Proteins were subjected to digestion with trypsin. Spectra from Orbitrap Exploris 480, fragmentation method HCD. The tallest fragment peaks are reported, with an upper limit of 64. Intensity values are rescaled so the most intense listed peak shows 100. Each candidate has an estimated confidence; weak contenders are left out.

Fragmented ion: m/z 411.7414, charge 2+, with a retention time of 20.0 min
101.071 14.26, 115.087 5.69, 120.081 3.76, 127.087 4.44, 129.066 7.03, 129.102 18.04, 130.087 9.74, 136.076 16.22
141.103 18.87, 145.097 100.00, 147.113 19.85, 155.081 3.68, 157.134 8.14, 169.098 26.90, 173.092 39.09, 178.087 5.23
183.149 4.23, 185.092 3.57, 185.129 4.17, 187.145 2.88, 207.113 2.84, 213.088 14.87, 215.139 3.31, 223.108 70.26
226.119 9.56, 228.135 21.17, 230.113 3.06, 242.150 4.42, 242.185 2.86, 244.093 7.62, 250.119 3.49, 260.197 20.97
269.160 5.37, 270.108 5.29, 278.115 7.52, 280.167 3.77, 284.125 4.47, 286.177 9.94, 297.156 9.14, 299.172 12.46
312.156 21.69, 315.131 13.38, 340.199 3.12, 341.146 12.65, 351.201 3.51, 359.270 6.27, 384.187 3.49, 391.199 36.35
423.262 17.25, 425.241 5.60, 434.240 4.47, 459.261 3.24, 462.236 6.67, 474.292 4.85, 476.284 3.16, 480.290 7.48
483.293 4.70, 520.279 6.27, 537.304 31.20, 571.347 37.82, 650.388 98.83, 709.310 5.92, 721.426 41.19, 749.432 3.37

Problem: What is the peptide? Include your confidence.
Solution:
* TALNYLK: firm, 99%

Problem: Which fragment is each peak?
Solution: 129.102 y1-H2O+ | 130.087 y1-NH3+ | 136.076 imm. Y | 145.097 a2+ | 147.113 y1+ | 155.081 b2-H2O+ | 157.134 int. AL-CO | 173.092 b2+ | 185.129 int. AL | 228.135 int. LN | 242.185 y2-H2O+ | 250.119 int. NY-CO | 260.197 y2+ | 278.115 int. NY | 286.177 b3+ | 299.172 int. ALN | 391.199 int. LNY | 423.262 y3+ | 462.236 int. ALNY | 520.279 y4-NH3+ | 537.304 y4+ | 650.388 y5+ | 721.426 y6+

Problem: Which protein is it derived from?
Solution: Uncharacterized protein (MMP1027, Q6LYG4, Methanococcus maripaludis), residues 157 to 163.